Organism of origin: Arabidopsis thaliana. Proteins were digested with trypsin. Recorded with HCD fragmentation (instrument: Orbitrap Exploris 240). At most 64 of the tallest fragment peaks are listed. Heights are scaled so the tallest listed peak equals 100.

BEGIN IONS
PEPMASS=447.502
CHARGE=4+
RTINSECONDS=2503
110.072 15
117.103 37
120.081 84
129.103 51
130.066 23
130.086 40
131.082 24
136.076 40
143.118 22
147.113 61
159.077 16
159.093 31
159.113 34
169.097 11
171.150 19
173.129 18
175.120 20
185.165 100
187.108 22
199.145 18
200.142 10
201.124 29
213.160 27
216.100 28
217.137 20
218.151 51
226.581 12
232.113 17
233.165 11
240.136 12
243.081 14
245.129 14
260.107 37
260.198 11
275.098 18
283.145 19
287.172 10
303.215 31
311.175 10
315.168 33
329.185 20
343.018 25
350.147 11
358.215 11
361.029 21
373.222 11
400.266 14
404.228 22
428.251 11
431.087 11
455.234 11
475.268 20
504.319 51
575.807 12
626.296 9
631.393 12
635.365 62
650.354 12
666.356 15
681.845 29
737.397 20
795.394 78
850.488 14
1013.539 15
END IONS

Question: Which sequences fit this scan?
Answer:
* IVVIPDHYIFTADKR: 99%

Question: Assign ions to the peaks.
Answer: 110.07 [imm. H], 120.08 [imm. F], 136.08 [imm. Y], 175.12 [y1], 185.17 [a2], 213.16 [b2], 303.22 [y2], 315.17 [ADK internal], 350.15 [PDH internal], 575.81 [y9(2+)], 626.30 [PDHYI internal], 681.85 [y11(2+)], 737.40 [y6], 850.49 [y7], 1013.54 [y8]

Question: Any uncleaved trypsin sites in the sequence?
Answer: Yes, 1: after K14.